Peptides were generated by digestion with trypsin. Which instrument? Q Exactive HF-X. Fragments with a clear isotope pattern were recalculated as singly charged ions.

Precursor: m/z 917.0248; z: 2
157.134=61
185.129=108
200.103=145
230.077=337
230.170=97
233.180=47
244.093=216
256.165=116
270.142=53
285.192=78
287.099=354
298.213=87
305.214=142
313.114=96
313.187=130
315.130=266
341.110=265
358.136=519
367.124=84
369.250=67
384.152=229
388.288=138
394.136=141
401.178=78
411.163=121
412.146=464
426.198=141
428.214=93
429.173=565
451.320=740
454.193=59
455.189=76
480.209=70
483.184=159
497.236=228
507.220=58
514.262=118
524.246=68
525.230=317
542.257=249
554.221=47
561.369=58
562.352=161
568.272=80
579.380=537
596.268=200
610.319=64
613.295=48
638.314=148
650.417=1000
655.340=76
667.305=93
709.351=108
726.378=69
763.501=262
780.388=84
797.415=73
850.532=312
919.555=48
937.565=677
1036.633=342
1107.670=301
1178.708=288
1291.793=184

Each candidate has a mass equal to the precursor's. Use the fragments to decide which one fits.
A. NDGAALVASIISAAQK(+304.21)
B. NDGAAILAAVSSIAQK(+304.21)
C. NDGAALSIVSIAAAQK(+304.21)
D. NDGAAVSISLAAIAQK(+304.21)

B, sequence NDGAAILAAVSSIAQK(+304.21).

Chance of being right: 0.99
Fragment assignments:
  157.134 internal AI-CO
  185.129 internal AI
  200.103 internal AQ
  230.077 b2
  244.093 internal DGA
  256.165 internal AAI
  287.099 b3
  298.213 internal AIL
  305.214 intact tag
  313.187 internal IAQ
  315.130 internal DGAA
  341.110 b4-NH3
  358.136 b4
  369.250 internal AAIL
  401.178 a5
  411.163 b5-H2O
  412.146 b5-NH3
  429.173 b5
  451.320 y1
  514.262 a6
  524.246 b6-H2O
  525.230 b6-NH3
  542.257 b6
  561.369 y2-H2O
  562.352 y2-NH3
  579.380 y2
  638.314 b7-NH3
  650.417 y3
  655.340 b7
  709.351 b8-NH3
  726.378 b8
  763.501 y4
  780.388 b9-NH3
  797.415 b9
  850.532 y5
  919.555 y6-H2O
  937.565 y6
  1036.633 y7
  1107.670 y8
  1178.708 y9
  1291.793 y10